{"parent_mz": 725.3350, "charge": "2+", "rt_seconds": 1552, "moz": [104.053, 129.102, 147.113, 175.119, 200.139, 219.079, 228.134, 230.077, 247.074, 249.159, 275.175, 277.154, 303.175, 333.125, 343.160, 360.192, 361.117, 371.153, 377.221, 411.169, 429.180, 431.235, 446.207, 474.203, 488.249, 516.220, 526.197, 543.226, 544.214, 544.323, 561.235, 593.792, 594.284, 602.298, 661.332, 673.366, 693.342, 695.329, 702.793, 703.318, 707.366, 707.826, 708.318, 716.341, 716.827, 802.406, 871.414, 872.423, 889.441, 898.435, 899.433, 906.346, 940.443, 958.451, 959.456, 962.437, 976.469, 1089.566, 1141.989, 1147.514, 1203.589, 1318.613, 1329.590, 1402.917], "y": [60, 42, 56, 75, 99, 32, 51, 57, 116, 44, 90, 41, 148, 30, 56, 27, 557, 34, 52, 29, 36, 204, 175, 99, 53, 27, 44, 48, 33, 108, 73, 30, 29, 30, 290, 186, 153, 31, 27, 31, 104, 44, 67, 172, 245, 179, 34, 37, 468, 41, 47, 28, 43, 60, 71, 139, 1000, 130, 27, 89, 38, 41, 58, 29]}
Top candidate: MDNLSSEEIQQR
Match confidence: secure, 99%
Modifications: none
Formula: C57H96N18O24S
Calculated monoisotopic mass: 1448.6566 Da
Precursor mass error: -0.8 ppm
Neutral mass: 1448.655 Da
Stretches of unproven order: none
Ion assignments: 976.469 y8, 361.117 b3, 889.441 y7, 716.827 prec-NH3^2, 431.235 y3, 673.366 y5, 802.406 y6, 446.207 a4, 716.341 prec-H2O^2, 303.175 y2, 1089.566 y9, 247.074 b2, 544.323 y4, 474.203 b4, 200.139 int. NL-CO, 1147.514 b10, 175.119 y1, 561.235 b5, 959.456 y8-NH3, 958.451 y8-H2O, 104.053 Imm-M, 230.077 int. DN, 343.160 int. DNL, 228.134 int. NL, 543.226 b5-H2O, 1318.613 y11, 1203.589 y10, 872.423 y7-NH3, 871.414 y7-H2O, 544.214 b5-NH3, 219.079 a2, 593.792 y10-NH3^2, 333.125 a3, 602.298 y10^2, 906.346 b8

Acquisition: Experimental condition: run type: standard. Ion dissociation was performed by HCD. These are synthetic peptides, not a digest.